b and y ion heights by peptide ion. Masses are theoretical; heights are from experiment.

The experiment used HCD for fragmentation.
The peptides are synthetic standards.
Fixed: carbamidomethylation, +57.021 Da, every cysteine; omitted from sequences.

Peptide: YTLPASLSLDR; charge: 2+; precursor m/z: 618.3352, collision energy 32
175.119 15 y1
265.118 32 b2
290.146 2 y2
302.177 1 y5++
345.693 1 y6++
378.202 1 b3
381.211 1 y7++
403.230 2 y3
429.738 75 y8++
475.255 1 b4
486.280 13 y9++
490.262 11 y4
546.292 1 b5
603.346 6 y5
633.324 1 b6
690.378 20 y6
761.415 16 y7
858.468 100 y8
971.552 12 y9
1072.600 4 y10

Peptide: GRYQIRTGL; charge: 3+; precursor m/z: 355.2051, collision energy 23
132.102 11 y1
189.123 6 y2
214.130 11 b2
253.130 2 b4++
290.171 5 y3
377.193 7 b3
387.722 23 b6++
438.246 6 b7++
446.272 41 y4
466.757 100 b8++
505.252 23 b4
559.356 33 y5
618.336 2 b5

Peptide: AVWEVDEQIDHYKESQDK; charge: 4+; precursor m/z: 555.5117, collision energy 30
147.113 53 y1
171.113 59 b2
262.140 6 y2
357.192 7 b3
449.219 5 y7++
477.230 19 y4
486.235 12 b4
517.749 27 y8++
545.581 9 y13+++
578.604 23 y14+++
585.303 6 b5
606.273 11 y5
621.618 10 y15+++
631.804 43 y10++
683.645 16 y16+++
695.833 30 y11++
700.330 7 b6
734.368 11 y6
760.355 30 y12++
817.868 97 y13++
867.402 100 y14++
897.431 8 y7
931.924 41 y15++
1034.490 10 y8
1149.517 7 y9

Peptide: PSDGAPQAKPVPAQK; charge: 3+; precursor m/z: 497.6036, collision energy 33
147.113 30 y1
185.092 29 b2
275.171 9 y2
300.119 11 b3
320.195 5 y6++
346.208 6 y3
357.140 6 b4
384.242 6 y7++
428.178 35 b5
443.261 100 y4
524.775 11 b11++
525.230 5 b6
532.317 80 y10++
596.346 17 y12++
639.382 92 y6
653.289 9 b7
653.859 25 y13++
697.375 74 y14++
724.326 11 b8
767.477 11 y7
838.515 11 y8
1063.626 21 y10

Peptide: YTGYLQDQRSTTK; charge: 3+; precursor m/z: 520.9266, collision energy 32
147.113 15 y1
248.160 5 y2
265.118 14 b2
322.140 6 b3
360.704 8 y6++
418.217 2 y7++
482.246 11 y8++
538.788 22 y9++
620.320 11 y10++
648.831 100 y11++
699.355 65 y12++
720.400 9 y6
835.427 6 y7
963.485 6 y8

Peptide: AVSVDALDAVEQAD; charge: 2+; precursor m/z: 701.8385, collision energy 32
134.045 68 y1
171.113 77 b2
205.082 100 y2
258.145 34 b3
333.140 28 y3
357.213 45 b4
462.183 16 y4
472.240 13 b5
543.277 19 b6
771.388 36 b8
842.425 39 b9
941.494 19 b10
1070.536 6 b11

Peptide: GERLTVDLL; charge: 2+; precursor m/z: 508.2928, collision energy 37
132.102 16 y1
187.071 2 b2
245.186 5 y2
279.156 1 b5++
328.690 1 b6++
343.172 5 b3
386.203 1 b7++
456.257 2 b4
557.304 9 b5
656.373 6 b6
673.413 3 y6
771.400 100 b7
829.514 1 y7
884.484 6 b8